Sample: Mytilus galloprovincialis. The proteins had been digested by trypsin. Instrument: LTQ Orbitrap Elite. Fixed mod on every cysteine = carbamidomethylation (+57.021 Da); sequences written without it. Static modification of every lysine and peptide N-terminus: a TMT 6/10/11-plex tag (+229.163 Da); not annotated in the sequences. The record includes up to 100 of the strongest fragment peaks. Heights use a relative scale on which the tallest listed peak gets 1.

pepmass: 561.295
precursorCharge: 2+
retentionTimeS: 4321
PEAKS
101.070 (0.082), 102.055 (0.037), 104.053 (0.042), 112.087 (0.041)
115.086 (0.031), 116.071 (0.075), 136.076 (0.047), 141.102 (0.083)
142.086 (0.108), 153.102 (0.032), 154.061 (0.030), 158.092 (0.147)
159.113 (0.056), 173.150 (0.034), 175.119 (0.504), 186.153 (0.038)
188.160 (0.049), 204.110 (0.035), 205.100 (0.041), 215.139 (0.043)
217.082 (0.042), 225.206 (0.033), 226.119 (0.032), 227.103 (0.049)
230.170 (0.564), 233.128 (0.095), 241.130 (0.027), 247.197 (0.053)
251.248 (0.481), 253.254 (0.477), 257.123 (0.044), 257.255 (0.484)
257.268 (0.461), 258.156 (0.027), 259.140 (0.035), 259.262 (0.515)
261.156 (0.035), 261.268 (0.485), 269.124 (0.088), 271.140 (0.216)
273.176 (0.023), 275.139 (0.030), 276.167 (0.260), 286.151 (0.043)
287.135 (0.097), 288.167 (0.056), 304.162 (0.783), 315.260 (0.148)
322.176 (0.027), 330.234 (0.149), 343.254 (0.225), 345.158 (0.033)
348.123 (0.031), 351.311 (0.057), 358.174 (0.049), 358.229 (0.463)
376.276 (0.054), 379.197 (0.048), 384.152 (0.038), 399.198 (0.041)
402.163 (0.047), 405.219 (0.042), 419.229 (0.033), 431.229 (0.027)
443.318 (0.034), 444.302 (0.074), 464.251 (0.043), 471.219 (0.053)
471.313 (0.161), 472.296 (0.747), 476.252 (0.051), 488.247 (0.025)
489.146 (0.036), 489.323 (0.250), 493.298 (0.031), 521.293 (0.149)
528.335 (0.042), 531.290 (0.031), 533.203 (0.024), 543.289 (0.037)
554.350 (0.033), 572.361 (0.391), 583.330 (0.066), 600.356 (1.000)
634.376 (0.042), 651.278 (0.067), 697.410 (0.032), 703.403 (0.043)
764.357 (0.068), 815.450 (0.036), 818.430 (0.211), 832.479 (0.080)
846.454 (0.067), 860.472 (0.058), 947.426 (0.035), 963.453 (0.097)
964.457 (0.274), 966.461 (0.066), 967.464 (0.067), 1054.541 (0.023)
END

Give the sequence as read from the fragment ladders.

The neutral mass is 1120.575 Da for the 2+ precursor at m/z 561.295.

y ladder from the C-terminus, baseline water + proton = 19.018:
y1 175.119: +156.101 = R
y2 304.162: +129.043 = E
y 651.278: +347.116 = an open gap
y 764.357: +113.079 = L/I
Last y -> MH+ (whole peptide): 357.23 = Q with the terminal +229.16

Take a proton (1.007) as the start and read the b series from the N-terminus:
b1 358.229: +357.222 = Q with the terminal +229.16
b2 471.313: +113.084 = L/I
b3 572.361: +101.048 = T
b4 703.403: +131.042 = M
b5 818.430: +115.027 = D
From the last b ion to the whole peptide (MH+ - H2O): 285.14 = a gap that fits E + R, or V + W (order open)

matched_peptide = QLTMDER; calculated_mass = 1120.575 Da. These steps cannot tell L from I.

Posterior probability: 99%
Labelled peaks: immonium Q 101.070, immonium E 102.055, immonium M 104.053, immonium R-17 112.087, y1-17 158.092, y1 175.119, cleaved tag 230.170, y2-18 286.151, y2-17 287.135, y2 304.162, a1 330.234, int(TMD) 348.123, b1 358.229, y3-17 402.163, a2 443.318, b2 471.313, y4-17 533.203, b3-18 554.350, b3 572.361, y5 651.278, b4 703.403, y6 764.357, b5 818.430